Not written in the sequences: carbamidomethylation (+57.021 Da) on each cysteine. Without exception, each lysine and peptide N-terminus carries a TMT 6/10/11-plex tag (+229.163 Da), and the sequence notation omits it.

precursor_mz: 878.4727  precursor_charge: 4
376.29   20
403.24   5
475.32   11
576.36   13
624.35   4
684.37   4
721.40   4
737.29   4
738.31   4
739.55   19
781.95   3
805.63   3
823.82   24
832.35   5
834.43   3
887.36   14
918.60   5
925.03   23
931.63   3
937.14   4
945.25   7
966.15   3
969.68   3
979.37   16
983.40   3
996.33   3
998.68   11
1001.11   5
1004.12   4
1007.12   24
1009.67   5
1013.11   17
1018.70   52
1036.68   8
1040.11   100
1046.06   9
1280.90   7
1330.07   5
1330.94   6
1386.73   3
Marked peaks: 1018.70 is b16++ | 376.29 is y1 | 739.55 is y4 | 576.36 is y3 | 475.32 is y2 | 945.25 is b15++ | 1009.67 is b16-H2O++ | 1330.07 is b23++ | 721.40 is y4-H2O | 684.37 is b4 | 1386.73 is b24++ | 969.68 is b16-H3PO4++ | 834.43 is y5-H2O | 781.95 is b12++ | 966.15 is y16-H2O++
Peptide matches:
1) LLLDGPPPHS[+79.9663]PETPQFPPTTGAVLYTVK - 65%
2) LLLDGPPPHSPET[+79.9663]PQFPPTTGAVLYTVK - 25%
Protein: GON-4-like protein (GON4L, Q3T8J9)
Position in protein: 1968-1995
Precursor neutral mass: 3509.862 Da

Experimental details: Sample species: Homo sapiens. Proteins were subjected to digestion with trypsin. Precursors were fragmented using CID; instrument: Orbitrap Fusion Lumos. Fragment m/z values are accurate only to about 0.5.